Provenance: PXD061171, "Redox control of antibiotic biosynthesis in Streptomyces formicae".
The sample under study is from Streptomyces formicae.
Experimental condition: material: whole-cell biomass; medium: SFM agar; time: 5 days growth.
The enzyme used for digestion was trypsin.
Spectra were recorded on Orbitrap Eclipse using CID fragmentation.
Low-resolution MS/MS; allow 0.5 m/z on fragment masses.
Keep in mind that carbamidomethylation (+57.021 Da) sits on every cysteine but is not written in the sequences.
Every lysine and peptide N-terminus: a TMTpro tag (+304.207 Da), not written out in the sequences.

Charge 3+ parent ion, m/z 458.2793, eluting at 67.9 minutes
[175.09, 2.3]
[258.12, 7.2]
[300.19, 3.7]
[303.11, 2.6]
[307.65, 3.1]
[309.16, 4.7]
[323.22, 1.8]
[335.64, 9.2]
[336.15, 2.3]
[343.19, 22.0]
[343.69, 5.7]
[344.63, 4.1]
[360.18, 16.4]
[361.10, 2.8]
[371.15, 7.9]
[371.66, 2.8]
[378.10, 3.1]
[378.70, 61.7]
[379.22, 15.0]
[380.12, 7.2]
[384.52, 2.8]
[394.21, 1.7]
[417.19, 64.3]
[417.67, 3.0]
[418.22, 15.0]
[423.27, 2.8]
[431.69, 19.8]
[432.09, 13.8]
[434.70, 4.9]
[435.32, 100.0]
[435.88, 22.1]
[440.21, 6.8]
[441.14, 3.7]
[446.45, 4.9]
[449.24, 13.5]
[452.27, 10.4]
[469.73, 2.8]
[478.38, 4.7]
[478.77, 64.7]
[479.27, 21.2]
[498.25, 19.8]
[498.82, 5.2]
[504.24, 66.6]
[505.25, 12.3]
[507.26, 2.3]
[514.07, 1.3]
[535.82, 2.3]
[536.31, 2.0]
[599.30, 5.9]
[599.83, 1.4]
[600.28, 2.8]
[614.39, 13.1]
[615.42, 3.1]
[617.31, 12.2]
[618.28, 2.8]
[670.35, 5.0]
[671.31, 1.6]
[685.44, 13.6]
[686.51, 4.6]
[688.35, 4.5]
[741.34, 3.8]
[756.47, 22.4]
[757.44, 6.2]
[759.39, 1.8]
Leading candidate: IPVAALSGGQR
Confidence in the match: high
Other contenders: none in contention
Modifications: only the fixed ones
Calculated monoisotopic mass: 1371.8159 Da
Precursor error: +0.1 ppm
Share of listed intensity explained: 66%
Cleavages seen: 9 of 10
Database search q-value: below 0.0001
Protein match: Various polyols ABC transporter, ATP-binding component (KY5_6184, A0A291QHY3)
Residues: 142-152
Measured neutral mass: 1371.816 Da
Order taken from the database: P2-V3
Peak identities:
- y_1+, 175.09
- y_2+, 303.11
- y_6++, 309.16
- y_7-H2O++, 335.64
- y_3-NH3+ or b_4++, 343.19
- y_3+, 360.18
- y_3+ isotope, 361.10
- b_5++, 378.70
- y_4+, 417.19
- b_6++, 435.32
- parent-H2O+++, 452.27
- y_10++, 478.38
- b_7++, 479.27
- b_8-H2O++, 498.25
- y_5+, 504.24
- y_5+ isotope, 505.25
- b_8++, 507.26
- b_9++, 535.82
- b_3+, 614.39
- b_3+ isotope, 615.42
- y_6+, 617.31
- y_6+ isotope, 618.28
- y_7-H2O+, 670.35
- y_7-H2O+ isotope, 671.31
- b_4+, 685.44
- b_4+ isotope, 686.51
- y_7+, 688.35
- b_5+, 756.47
- b_5+ isotope, 757.44
- y_8+, 759.39